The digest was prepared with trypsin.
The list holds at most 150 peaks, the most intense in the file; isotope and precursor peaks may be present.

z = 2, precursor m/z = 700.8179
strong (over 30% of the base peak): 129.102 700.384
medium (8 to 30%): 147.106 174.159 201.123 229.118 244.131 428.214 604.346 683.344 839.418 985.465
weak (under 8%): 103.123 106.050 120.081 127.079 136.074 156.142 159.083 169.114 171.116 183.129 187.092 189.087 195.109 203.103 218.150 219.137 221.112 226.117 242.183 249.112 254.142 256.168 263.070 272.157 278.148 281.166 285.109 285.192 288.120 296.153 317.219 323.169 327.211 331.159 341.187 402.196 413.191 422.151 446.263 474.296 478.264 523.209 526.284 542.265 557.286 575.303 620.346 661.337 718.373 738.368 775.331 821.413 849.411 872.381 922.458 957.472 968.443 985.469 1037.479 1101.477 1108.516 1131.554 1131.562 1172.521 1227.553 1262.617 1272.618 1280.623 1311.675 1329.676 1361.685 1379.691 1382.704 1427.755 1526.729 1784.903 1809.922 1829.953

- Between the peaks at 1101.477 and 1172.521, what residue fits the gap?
  Here the gap is 71.044, a match for alanine (A) with its residue mass of 71.037.

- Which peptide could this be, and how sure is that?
  DLADM(ox)TYEEVAK, probability 0.99

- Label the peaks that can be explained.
  m/z 129.102: y1-H2O
m/z 136.074: imm. Y
m/z 201.123: a2
m/z 218.150: y2
m/z 229.118: b2
m/z 272.157: a3
m/z 317.219: y3
m/z 446.263: y4
m/z 557.286: y5-H2O
m/z 575.303: y5
m/z 738.368: y6
m/z 821.413: y7-H2O
m/z 839.418: y7
m/z 922.458: y8-CH4SO
m/z 968.443: y8-H2O
m/z 1037.479: y9-CH4SO
m/z 1101.477: y9
m/z 1108.516: y10-CH4SO
m/z 1172.521: y10

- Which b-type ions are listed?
  b2.

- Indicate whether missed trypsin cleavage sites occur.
  Missed sites: 0.

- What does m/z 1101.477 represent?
  m/z: 1101.477 | Ion: y9 | Description: the last 9 residues (DMTYEEVAK), charge 1+